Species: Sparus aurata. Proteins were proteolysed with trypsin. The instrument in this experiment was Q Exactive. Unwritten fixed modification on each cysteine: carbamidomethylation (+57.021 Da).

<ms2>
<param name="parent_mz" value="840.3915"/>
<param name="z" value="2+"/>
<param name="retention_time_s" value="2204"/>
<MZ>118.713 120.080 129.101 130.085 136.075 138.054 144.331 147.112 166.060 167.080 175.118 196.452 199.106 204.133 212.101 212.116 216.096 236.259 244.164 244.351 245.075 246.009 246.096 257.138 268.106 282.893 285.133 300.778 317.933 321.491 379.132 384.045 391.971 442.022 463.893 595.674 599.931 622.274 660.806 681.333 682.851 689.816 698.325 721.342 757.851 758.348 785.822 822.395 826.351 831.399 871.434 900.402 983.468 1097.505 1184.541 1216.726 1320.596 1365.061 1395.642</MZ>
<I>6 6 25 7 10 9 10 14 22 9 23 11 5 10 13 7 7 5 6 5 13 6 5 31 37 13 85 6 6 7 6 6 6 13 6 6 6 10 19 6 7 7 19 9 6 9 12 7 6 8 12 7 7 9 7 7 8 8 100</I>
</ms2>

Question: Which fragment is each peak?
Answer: y1 = 175.118, y6 = 622.274, y7 = 721.342, y9 = 983.468, y10 = 1097.505, y11 = 1184.541, y13 = 1395.642, y13^2 = 698.325, b2 = 285.133, y13-17^2 = 689.816, y14-18^2 = 757.851, y14-17^2 = 758.348, a2 = 257.138, int PN = 212.101, imm(F) = 120.080, imm(Y) = 136.075

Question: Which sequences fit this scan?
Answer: FHPNSNYVVTGSSDR
Est. probability: 99%